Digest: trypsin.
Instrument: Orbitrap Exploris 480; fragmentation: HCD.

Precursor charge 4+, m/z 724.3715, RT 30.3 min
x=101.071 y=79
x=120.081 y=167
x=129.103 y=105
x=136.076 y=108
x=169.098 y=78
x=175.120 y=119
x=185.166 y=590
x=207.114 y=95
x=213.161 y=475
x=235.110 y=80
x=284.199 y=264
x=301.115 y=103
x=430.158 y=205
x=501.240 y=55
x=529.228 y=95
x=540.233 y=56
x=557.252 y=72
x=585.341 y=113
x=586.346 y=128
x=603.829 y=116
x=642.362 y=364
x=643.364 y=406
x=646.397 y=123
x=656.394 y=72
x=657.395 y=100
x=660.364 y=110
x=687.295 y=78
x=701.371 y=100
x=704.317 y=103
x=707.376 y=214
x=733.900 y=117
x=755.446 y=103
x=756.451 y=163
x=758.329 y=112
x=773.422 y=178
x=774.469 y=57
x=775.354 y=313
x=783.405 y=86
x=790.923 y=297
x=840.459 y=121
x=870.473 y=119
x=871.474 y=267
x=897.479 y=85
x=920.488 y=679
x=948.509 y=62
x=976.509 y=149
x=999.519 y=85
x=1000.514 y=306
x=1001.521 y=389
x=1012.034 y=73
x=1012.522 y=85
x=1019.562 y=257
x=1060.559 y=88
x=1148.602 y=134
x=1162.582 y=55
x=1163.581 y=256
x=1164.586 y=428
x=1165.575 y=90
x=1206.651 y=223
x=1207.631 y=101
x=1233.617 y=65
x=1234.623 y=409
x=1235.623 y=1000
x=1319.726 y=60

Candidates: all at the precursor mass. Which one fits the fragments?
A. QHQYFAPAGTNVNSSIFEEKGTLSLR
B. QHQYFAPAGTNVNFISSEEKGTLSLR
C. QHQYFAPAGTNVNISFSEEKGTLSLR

Pick B, QHQYFAPAGTNVNFISSEEKGTLSLR.

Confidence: 0.99
Marked peaks:
- a1, 101.071
- imm. F, 120.081
- imm. Y, 136.076
- y1, 175.120
- b4, 557.252
- y11^2, 603.829
- y6, 646.397
- y12^2, 660.364
- b5-NH3, 687.295
- b5, 704.317
- y20^3, 707.376
- y13^2, 733.900
- b6-NH3, 758.329
- b6, 775.354
- y14^2, 790.923
- y15^2, 840.459
- y16^2, 897.479
- y18^2, 976.509
- y19^2, 1012.034
- y20^2, 1060.559
- y11, 1206.651
- y12, 1319.726
Likely also present: VIAYEDLGPEAIR (2+, m/z 723.39): b2 213.161, b3 284.199, y5 585.341, y6 642.362, y7 755.446, y8 870.473, y9 999.519, y10 1162.582, y11 1233.617